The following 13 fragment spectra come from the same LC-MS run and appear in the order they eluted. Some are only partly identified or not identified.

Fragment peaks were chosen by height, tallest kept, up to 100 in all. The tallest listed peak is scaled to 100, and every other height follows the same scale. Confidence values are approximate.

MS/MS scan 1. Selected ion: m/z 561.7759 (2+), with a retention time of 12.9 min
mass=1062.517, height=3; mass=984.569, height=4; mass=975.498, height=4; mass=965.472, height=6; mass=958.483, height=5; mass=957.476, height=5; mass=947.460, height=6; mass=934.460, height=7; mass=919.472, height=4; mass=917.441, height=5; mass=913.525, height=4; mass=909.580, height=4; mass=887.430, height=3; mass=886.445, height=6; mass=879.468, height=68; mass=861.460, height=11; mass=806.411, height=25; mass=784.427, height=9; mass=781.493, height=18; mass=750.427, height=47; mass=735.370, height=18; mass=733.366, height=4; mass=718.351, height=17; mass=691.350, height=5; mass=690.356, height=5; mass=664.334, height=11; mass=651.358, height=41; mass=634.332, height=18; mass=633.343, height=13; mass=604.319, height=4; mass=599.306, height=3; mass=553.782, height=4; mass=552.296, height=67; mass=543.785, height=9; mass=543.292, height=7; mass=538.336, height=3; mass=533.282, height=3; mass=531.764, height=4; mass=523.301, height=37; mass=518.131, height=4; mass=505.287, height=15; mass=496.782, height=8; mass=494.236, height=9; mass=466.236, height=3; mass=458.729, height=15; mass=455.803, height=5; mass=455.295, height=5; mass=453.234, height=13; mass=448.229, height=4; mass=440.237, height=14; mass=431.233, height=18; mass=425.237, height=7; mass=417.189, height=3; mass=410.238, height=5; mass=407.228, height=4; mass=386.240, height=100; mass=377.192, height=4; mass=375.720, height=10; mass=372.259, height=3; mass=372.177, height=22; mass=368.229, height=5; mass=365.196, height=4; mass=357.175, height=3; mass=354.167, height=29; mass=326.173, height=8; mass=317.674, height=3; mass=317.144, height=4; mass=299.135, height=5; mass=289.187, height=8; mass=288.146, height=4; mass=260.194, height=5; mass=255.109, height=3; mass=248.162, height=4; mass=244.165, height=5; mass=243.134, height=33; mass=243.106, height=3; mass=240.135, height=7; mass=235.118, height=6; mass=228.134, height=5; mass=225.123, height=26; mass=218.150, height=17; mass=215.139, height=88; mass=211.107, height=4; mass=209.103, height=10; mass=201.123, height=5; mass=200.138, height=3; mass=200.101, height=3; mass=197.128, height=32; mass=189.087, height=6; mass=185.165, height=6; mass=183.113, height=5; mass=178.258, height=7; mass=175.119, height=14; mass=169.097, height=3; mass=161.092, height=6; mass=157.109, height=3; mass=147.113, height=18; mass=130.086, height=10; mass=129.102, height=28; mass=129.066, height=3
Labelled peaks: 129.102 -> y1-H2O | 130.086 -> y1-NH3 | 147.113 -> y1 | 161.092 -> a2 | 189.087 -> b2 | 248.162 -> y2 | 299.135 -> b3-H2O | 317.144 -> b3 | 448.229 -> y4-H2O | 458.729 -> y9-H2O++ | 466.236 -> y4 | 664.334 -> y6 | 718.351 -> y7-NH3 | 735.370 -> y7 | 806.411 -> y8 | 917.441 -> y9-NH3 | 934.460 -> y9
Sequence: TSQAATPSMTK
Assignment confidence: strong, 90%
Modifications: none
Intensity explained: 15%
Protein's organism: Mus musculus
Measured neutral mass: 1121.537 Da
Stretches of unproven order: T1-S2, T6-P7, S8-M9

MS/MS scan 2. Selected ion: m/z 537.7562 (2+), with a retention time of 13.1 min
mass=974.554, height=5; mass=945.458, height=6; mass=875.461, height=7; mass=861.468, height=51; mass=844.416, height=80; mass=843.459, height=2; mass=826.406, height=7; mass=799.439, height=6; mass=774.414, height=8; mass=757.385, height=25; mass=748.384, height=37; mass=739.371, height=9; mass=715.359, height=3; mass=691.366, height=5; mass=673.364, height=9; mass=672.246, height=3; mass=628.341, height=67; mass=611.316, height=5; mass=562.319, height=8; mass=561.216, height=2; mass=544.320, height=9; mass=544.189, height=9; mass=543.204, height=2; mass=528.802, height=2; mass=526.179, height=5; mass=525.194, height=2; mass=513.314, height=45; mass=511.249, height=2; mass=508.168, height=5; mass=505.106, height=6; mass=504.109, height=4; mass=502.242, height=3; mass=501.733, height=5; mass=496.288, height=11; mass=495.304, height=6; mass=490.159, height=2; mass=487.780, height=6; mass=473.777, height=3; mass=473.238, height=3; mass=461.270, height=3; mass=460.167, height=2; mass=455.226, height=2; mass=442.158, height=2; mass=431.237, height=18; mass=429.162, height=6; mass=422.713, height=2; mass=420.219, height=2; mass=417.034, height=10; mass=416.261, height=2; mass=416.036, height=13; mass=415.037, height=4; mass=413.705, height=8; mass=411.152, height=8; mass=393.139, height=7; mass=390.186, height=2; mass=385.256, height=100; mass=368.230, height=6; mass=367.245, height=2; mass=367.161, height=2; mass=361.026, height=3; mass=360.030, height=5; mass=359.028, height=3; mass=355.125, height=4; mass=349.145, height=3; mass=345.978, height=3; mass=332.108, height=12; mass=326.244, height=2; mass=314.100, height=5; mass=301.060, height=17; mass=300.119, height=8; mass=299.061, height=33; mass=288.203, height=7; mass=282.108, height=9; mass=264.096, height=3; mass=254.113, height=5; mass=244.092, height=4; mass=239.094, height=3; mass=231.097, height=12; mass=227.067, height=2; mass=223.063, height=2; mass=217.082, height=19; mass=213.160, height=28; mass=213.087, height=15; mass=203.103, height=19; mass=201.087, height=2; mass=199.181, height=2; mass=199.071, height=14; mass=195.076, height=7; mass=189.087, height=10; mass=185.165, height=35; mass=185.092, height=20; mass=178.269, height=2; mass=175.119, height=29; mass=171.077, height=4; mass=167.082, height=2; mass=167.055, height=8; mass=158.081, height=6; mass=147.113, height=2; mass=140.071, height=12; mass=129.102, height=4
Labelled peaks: 171.077 -> int(TS-H2O) | 175.119 -> y1 | 189.087 -> int(TS) | 199.071 -> int(SE-H2O) | 203.103 -> a2 | 213.087 -> b2-H2O | 217.082 -> int(SE) | 231.097 -> b2 | 244.092 -> int(DQ) | 288.203 -> y2 | 300.119 -> b3-H2O | 314.100 -> int(SED-H2O) | 332.108 -> int(SED) | 367.245 -> y3-H2O | 368.230 -> y3-NH3 | 385.256 -> y3 | 413.705 -> y7-H2O++ | 422.713 -> y7++ | 429.162 -> b4-H2O | 460.167 -> int(SEDQ) | 473.238 -> y8++ | 495.304 -> y4-H2O | 496.288 -> y4-NH3 | 513.314 -> y4 | 544.189 -> b5-H2O | 611.316 -> y5-NH3 | 628.341 -> y5 | 672.246 -> b6-H2O | 739.371 -> y6-H2O | 757.385 -> y6 | 826.406 -> y7-H2O | 844.416 -> y7 | 945.458 -> y8
Sequence: ETSEDQPIR
Assignment confidence: very strong, 99%
Modifications: none
Intensity explained: 53%
Protein's organism: Mus musculus
Measured neutral mass: 1073.498 Da
Stretches of unproven order: none
Looks chimeric with: VLLGETGKEK (2+, m/z 537.31): 147.113 -> y1 | 213.160 -> b2 | 326.244 -> b3 | 461.270 -> y4 | 562.319 -> y5 | 691.366 -> y6 | 748.384 -> y7 | 861.468 -> y8 | 974.554 -> y9

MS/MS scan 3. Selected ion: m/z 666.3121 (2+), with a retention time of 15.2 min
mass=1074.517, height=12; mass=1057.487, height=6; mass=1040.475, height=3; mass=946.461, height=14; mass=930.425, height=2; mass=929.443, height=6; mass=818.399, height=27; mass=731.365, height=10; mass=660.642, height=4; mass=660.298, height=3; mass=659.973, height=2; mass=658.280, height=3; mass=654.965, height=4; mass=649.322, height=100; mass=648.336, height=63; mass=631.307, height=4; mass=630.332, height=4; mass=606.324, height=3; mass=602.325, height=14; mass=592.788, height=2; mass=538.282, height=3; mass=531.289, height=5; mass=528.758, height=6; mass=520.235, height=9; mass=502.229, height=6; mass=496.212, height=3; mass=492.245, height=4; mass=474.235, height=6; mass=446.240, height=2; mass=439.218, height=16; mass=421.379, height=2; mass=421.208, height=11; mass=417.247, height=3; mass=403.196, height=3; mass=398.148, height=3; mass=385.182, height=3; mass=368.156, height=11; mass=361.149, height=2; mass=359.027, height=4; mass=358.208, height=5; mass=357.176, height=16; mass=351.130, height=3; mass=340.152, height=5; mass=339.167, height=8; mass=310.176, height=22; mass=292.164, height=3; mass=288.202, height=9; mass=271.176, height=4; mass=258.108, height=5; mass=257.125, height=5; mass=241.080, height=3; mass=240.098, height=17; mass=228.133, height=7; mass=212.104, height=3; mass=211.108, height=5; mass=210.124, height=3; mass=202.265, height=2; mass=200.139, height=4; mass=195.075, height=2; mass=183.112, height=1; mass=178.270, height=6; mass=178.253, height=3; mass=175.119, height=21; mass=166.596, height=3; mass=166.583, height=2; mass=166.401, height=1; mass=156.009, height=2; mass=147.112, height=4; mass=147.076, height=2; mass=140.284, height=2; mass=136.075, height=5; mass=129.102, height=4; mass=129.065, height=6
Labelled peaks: 175.119 -> y1 | 240.098 -> b2-H2O | 241.080 -> b2-NH3 | 258.108 -> b2 | 271.176 -> y2-NH3 | 288.202 -> y2 | 339.167 -> int(NEL-H2O) | 357.176 -> int(NEL) | 368.156 -> b3-H2O | 385.182 -> int(QQQ) | 417.247 -> y3 | 496.212 -> b4-H2O | 528.758 -> y9-H2O++ | 531.289 -> y4 | 592.788 -> y10-H2O++ | 602.325 -> y5 | 731.365 -> y6 | 818.399 -> y7 | 946.461 -> y8 | 1057.487 -> y9-NH3 | 1074.517 -> y9
Sequence: EQQQSEANELR
Assignment confidence: very strong, 99%
Modifications: none
Intensity explained: 34%
Protein's organism: Mus musculus
Measured neutral mass: 1330.610 Da
Stretches of unproven order: E1-Q2

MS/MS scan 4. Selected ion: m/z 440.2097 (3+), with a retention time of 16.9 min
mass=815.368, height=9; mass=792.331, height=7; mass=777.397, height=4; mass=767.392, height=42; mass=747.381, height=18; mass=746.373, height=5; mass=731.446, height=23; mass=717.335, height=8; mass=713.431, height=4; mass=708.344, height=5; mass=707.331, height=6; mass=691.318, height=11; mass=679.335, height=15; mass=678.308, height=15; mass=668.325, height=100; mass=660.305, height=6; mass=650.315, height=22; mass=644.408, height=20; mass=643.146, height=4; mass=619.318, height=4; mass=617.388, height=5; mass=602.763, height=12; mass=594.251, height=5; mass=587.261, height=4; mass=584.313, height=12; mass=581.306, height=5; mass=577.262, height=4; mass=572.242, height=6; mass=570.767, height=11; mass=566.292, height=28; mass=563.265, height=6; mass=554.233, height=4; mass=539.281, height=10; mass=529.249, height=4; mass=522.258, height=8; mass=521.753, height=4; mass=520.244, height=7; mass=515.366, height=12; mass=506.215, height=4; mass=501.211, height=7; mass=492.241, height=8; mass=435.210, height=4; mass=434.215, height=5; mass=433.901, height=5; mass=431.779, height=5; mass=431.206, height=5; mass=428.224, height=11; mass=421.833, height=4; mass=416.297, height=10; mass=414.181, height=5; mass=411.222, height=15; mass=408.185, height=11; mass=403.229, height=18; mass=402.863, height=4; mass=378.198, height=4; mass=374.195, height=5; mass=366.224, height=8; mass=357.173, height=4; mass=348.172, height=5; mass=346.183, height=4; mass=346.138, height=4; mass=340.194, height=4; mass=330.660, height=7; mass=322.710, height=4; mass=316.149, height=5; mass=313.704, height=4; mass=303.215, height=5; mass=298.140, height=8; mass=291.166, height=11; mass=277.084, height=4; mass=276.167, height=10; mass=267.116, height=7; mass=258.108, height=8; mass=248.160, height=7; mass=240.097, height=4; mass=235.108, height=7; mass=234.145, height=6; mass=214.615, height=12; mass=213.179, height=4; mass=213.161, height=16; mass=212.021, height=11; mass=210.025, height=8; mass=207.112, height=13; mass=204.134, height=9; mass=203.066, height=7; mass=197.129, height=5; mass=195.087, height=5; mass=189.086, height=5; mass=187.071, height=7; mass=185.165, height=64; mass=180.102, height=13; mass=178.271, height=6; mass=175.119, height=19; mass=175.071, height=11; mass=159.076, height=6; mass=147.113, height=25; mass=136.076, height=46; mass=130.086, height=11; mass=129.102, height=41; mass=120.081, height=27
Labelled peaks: 129.102 -> y1-H2O | 130.086 -> y1-NH3 | 136.076 -> imm Y | 147.113 -> y1 | 214.615 -> y4++ | 234.145 -> y2 | 291.166 -> y3 | 348.172 -> y10+++ | 374.195 -> y7++ | 414.181 -> b3 | 428.224 -> y4 | 434.215 -> p-H2O+++ | 501.211 -> b4 | 521.753 -> y10++ | 554.233 -> b5-H2O | 572.242 -> b5 | 584.313 -> y6 | 747.381 -> y7 | 792.331 -> b7
Sequence: [Acetyl]-AYHSAYGVHGSK
Assignment confidence: very strong, 99%
Modifications: acetylation on the N-terminus
Intensity explained: 22%
Protein's organism: Mus musculus
Measured neutral mass: 1317.607 Da
Stretches of unproven order: A1-Y2

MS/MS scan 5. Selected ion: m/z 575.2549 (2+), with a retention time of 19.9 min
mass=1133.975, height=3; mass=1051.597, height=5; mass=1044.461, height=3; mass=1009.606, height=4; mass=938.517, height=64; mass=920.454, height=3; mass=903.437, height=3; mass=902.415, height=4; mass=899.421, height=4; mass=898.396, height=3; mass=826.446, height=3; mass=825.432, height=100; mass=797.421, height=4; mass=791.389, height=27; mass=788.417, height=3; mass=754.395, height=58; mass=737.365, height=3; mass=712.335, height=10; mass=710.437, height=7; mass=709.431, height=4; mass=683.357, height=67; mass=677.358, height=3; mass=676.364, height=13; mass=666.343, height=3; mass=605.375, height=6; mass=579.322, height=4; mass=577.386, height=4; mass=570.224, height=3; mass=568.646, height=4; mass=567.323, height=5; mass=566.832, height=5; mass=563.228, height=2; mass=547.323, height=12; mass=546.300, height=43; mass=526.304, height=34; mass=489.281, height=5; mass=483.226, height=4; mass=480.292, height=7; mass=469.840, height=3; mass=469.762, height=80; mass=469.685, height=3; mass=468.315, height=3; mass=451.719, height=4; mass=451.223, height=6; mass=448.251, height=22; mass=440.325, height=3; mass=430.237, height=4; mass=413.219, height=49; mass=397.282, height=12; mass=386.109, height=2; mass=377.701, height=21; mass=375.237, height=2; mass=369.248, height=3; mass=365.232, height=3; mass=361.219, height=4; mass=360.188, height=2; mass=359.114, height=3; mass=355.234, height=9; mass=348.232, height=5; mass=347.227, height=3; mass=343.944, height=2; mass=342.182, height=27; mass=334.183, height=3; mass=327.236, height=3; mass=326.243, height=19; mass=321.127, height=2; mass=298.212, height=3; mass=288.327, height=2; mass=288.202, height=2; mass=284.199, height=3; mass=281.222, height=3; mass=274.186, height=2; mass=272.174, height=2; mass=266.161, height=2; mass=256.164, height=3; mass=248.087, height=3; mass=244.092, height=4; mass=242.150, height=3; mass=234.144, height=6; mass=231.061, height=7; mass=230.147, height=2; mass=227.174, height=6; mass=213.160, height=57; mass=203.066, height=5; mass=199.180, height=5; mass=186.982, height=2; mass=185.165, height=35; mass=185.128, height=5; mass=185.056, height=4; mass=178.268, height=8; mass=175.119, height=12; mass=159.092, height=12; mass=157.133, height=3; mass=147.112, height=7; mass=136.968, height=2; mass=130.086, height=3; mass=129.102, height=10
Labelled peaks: 175.119 -> y1 | 203.066 -> a2 | 231.061 -> b2 | 274.186 -> y2 | 361.219 -> y3 | 430.237 -> y4-H2O | 448.251 -> y4 | 451.223 -> y8-H2O++ | 451.719 -> y8-NH3++ | 547.323 -> y5 | 676.364 -> y6 | 791.389 -> y7 | 902.415 -> y8-NH3
Sequence: DDQDEVSSVR
Assignment confidence: strong, 90%
Modifications: none
Intensity explained: 12%
Protein's organism: Mus musculus
Measured neutral mass: 1148.495 Da
Stretches of unproven order: none
Looks chimeric with: VLIAAHGNSLR (2+, m/z 575.84): 213.160 -> b2 | 288.202 -> y2 | 326.243 -> b3 | 375.237 -> y3 | 397.282 -> b4 | 468.315 -> b5 | 489.281 -> y4 | 546.300 -> y5 | 605.375 -> b6 | 683.357 -> y6 | 754.395 -> y7 | 825.432 -> y8 | 938.517 -> y9 | 1051.597 -> y10

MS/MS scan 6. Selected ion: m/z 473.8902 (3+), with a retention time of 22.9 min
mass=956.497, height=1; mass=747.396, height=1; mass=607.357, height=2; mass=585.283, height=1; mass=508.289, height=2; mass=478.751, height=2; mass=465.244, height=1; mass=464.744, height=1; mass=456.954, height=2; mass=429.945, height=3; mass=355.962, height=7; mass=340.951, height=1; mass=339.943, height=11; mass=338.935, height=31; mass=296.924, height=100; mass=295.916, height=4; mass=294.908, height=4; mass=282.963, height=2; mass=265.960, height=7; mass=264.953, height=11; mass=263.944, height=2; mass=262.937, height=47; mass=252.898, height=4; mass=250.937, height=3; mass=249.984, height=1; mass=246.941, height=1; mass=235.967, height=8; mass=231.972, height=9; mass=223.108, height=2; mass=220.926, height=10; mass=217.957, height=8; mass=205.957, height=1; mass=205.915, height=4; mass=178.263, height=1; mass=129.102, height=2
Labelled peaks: 223.108 -> a2 | 585.283 -> y9++ | 747.396 -> y6
Sequence: SYC[Carbamidomethyl]YVSKEEVR
Assignment confidence: weak, 60%
Measured neutral mass: 1418.649 Da

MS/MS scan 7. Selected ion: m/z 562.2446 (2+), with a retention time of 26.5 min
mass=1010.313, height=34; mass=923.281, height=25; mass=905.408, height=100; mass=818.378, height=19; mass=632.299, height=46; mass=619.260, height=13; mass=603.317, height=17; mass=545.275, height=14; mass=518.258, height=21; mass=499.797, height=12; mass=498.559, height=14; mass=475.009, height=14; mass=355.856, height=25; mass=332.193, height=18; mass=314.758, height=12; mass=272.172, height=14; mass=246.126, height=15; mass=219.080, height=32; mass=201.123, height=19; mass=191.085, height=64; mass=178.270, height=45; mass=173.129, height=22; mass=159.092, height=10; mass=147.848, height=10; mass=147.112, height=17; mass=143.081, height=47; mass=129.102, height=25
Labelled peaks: 129.102 -> y1-H2O | 147.112 -> y1 | 159.092 -> imm W | 191.085 -> a2 | 219.080 -> b2 | 332.193 -> y3 | 518.258 -> y5 | 632.299 -> y6 | 818.378 -> y7 | 905.408 -> y8
Sequence: SMSWNADGQK
Assignment confidence: very strong, 99%
Modifications: none
Intensity explained: 50%
Measured neutral mass: 1122.475 Da
Stretches of unproven order: S1-M2, A6-D7, G8-Q9

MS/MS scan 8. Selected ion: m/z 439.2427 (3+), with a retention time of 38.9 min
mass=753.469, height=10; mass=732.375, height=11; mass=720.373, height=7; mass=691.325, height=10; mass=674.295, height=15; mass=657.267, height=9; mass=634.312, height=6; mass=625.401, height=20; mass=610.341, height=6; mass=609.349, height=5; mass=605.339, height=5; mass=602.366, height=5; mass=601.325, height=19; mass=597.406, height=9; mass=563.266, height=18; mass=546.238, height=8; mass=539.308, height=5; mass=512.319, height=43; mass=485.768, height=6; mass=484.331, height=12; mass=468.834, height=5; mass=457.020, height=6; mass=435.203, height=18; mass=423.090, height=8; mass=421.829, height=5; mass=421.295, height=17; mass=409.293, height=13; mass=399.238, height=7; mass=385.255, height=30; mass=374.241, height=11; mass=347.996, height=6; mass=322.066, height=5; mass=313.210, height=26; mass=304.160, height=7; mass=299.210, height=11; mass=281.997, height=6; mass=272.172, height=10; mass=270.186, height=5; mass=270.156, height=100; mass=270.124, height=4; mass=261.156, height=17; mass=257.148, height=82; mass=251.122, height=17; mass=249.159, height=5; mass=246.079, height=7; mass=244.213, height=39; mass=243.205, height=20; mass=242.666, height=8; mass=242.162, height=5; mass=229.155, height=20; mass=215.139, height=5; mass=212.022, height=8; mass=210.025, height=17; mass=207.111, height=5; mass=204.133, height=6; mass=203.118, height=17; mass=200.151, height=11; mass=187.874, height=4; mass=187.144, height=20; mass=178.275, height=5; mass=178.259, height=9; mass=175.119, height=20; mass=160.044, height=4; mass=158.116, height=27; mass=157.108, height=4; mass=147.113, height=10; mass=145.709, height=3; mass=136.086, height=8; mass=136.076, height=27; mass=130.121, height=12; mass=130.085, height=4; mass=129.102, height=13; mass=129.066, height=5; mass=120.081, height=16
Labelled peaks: 157.108 -> y1-H2O | 175.119 -> y1 | 304.160 -> y2 | 313.210 -> b5++ | 399.238 -> b3 | 435.203 -> y3 | 512.319 -> b4 | 546.238 -> y4-NH3 | 563.266 -> y4 | 625.401 -> b5 | 674.295 -> y5-NH3 | 691.325 -> y5 | 753.469 -> b6
Sequence: IRELLQQMER
Assignment confidence: very strong, 99%
Modifications: none
Intensity explained: 20%
Protein's organism: Mus musculus
Measured neutral mass: 1314.706 Da
Stretches of unproven order: I1-E3

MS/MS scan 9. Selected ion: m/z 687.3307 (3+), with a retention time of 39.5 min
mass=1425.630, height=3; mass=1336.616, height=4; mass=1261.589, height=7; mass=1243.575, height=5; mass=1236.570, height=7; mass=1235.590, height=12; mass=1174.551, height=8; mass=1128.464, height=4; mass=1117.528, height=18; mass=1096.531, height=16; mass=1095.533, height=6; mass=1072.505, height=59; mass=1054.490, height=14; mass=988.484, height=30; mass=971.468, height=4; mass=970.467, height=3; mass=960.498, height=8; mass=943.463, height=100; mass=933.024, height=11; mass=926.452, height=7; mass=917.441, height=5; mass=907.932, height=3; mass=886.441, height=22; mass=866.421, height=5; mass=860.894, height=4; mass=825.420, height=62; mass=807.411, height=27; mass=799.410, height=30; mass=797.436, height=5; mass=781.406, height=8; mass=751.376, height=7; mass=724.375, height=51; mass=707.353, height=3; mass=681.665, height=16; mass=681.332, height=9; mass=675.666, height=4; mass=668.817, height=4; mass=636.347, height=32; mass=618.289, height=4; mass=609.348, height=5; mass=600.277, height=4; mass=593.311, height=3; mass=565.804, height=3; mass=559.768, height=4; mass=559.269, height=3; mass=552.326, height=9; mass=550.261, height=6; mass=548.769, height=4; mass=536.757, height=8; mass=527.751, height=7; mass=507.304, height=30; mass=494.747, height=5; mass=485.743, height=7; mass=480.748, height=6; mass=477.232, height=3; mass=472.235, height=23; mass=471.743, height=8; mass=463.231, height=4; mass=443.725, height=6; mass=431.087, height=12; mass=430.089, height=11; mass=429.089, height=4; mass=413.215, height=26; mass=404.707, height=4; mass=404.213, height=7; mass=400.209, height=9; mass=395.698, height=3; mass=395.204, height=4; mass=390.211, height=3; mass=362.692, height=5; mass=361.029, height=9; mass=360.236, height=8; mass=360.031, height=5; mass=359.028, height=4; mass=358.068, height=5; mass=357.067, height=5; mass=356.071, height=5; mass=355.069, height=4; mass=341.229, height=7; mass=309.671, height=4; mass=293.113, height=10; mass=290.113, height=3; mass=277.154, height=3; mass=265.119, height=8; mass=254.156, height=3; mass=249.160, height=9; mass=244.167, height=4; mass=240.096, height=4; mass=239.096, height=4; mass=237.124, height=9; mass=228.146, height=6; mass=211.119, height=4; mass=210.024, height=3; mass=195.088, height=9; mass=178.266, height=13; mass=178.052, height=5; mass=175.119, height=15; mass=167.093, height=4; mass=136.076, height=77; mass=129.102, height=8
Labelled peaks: 136.076 -> imm Y | 175.119 -> y1 | 211.119 -> b2-NH3 | 228.146 -> b2 | 237.124 -> int(TY-CO) | 254.156 -> y4++ | 265.119 -> int(TY) | 293.113 -> int(YE) | 309.671 -> y5-H2O++ | 341.229 -> b3 | 360.236 -> y3 | 362.692 -> b7++ | 400.209 -> y6++ | 404.213 -> b8-H2O++ | 413.215 -> b8++ | 443.725 -> y7++ | 463.231 -> y8-H2O++ | 472.235 -> y8++ | 485.743 -> b9-H2O++ | 494.747 -> b9++ | 507.304 -> y4 | 527.751 -> y9-H2O++ | 536.757 -> y9++ | 550.261 -> b10-H2O++ | 552.326 -> b5 | 559.269 -> b10++ | 559.768 -> b10++ isotope | 609.348 -> b6 | 618.289 -> y10++ | 636.347 -> y5 | 668.817 -> y11++ | 681.332 -> p-H2O+++ | 681.665 -> p-H2O+++ isotope | 707.353 -> b7-NH3 | 724.375 -> b7 | 781.406 -> y6-H2O | 799.410 -> y6 | 807.411 -> b8-H2O | 825.420 -> b8 | 886.441 -> y7 | 943.463 -> y8 | 960.498 -> a9 | 970.467 -> b9-H2O | 971.468 -> b9-NH3 | 988.484 -> b9 | 1054.490 -> y9-H2O | 1072.505 -> y9 | 1117.528 -> b10 | 1174.551 -> b11 | 1243.575 -> b12-H2O | 1261.589 -> b12 | 1336.616 -> y11
Sequence: ARLPNGDTYEGSYEFGKR
Assignment confidence: very strong, 99%
Modifications: none
Intensity explained: 75%
Protein's organism: Mus musculus
Measured neutral mass: 2058.970 Da
Stretches of unproven order: A1-R2, P4-N5, G16-K17

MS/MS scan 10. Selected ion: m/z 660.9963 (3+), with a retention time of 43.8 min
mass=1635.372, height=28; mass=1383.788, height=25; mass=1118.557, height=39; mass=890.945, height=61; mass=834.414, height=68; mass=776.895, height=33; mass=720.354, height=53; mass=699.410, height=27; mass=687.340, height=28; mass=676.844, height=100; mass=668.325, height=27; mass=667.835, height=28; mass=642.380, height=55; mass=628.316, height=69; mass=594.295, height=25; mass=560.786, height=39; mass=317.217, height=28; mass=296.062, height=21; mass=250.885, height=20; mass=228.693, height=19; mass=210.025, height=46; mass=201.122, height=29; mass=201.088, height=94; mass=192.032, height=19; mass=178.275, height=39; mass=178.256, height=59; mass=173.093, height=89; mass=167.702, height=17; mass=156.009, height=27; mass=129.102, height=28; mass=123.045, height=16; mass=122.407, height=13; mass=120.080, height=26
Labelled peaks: 120.080 -> imm F | 129.102 -> y1-H2O | 173.093 -> a2 | 201.088 -> b2 | 201.122 -> int(LS) | 628.316 -> y13++ | 667.835 -> y14-H2O++ | 668.325 -> y14-NH3++ | 676.844 -> y14++ | 687.340 -> y7 | 720.354 -> y15++ | 776.895 -> y16++ | 834.414 -> y8 | 890.945 -> y18++ | 1118.557 -> y12
Sequence: AELDLSPHGGGLFHGSSATK
Assignment confidence: strong, 90%
Modifications: none
Intensity explained: 60%
Protein's organism: Mus musculus
Measured neutral mass: 1979.967 Da
Stretches of unproven order: A1-E2, L3-D4, G9-L12, H14-K20

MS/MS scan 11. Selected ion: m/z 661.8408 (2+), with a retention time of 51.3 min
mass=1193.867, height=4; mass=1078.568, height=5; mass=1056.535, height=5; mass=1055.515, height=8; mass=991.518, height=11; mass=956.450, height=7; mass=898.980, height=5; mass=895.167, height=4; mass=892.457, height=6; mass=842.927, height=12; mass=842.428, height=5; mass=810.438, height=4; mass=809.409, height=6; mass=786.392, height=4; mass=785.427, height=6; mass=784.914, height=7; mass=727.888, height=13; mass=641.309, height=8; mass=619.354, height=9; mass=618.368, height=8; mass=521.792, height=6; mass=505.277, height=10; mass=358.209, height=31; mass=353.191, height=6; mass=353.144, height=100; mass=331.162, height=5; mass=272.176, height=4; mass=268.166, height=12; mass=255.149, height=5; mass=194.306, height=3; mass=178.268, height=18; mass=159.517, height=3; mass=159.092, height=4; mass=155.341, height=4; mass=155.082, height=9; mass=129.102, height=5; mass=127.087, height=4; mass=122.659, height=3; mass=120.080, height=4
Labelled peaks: 127.087 -> a2 | 155.082 -> b2 | 268.166 -> b3 | 809.409 -> y6 | 892.457 -> y7-CH4SO | 956.450 -> y7 | 991.518 -> y8-CH4SO | 1055.515 -> y8
Sequence: GPIVM[Oxidation]ELQTYR
Assignment confidence: strong, 90%
Modifications: oxidation on M5
Intensity explained: 17%
Protein's organism: Mus musculus
Measured neutral mass: 1321.667 Da
Stretches of unproven order: G1-P2, E6-R11

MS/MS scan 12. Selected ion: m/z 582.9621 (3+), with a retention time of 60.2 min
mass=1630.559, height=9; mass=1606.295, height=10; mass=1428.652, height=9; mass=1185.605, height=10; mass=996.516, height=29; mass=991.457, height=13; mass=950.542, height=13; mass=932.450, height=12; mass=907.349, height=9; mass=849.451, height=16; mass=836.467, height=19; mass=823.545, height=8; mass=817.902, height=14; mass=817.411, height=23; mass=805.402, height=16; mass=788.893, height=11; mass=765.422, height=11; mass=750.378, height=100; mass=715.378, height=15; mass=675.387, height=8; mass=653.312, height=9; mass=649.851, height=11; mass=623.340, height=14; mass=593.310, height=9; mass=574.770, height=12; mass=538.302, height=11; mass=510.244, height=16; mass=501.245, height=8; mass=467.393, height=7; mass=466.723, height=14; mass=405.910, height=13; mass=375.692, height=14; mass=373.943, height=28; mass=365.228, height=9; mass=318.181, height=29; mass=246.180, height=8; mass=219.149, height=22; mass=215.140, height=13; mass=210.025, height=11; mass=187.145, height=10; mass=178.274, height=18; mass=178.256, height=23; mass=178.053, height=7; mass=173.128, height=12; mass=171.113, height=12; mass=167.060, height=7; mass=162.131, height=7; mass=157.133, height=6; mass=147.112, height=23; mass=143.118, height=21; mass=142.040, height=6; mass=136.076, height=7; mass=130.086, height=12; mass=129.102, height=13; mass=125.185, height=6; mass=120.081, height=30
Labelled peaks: 129.102 -> y1-H2O | 130.086 -> y1-NH3 | 143.118 -> a2 | 147.112 -> y1 | 171.113 -> b2 | 246.180 -> y2 | 593.310 -> y11++ | 649.851 -> y12++ | 715.378 -> y13++ | 788.893 -> y14++ | 817.411 -> y15++ | 1185.605 -> y11
Sequence: LGM[Oxidation]MIDLSHASDTLVK
Assignment confidence: moderate, 65%
Could also be: LGMM[Oxidation]IDLSHASDTLVK [very weak, 25%]
Protein's organism: Mus musculus
Measured neutral mass: 1745.864 Da
Looks chimeric with: AVFVPDIYSR (2+, m/z 583.81): 318.181 -> b3 | 538.302 -> y4 | 750.378 -> y6 | 849.451 -> y7 | 996.516 -> y8

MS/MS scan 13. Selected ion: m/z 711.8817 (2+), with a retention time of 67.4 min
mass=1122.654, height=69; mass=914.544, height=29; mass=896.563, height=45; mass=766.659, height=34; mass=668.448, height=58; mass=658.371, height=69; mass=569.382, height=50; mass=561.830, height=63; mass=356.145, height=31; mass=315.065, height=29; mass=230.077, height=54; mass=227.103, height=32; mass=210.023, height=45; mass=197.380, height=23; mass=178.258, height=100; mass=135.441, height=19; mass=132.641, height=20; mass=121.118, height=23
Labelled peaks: 227.103 -> int(PE) | 230.077 -> b3 | 356.145 -> int(PEE) | 561.830 -> y10++ | 569.382 -> y5 | 668.448 -> y6 | 896.563 -> y8 | 1122.654 -> y10
Sequence: DGGAPEEVVAPLLR
Assignment confidence: strong, 90%
Modifications: none
Intensity explained: 51%
Protein's organism: Mus musculus
Measured neutral mass: 1421.749 Da
Stretches of unproven order: D1-G3, P5-E6, E7-V8, A10-R14

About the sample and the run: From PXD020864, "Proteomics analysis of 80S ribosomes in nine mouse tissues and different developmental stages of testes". The biological material was derived from Mus musculus. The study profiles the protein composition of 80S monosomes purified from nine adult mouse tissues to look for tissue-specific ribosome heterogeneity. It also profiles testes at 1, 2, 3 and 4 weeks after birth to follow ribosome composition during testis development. Sample details: material: testis; time: adult; extract: 80S ribosome (monosome) proteins. The digest was prepared with trypsin. Note that the data were acquired on Orbitrap Fusion Lumos with HCD fragmentation.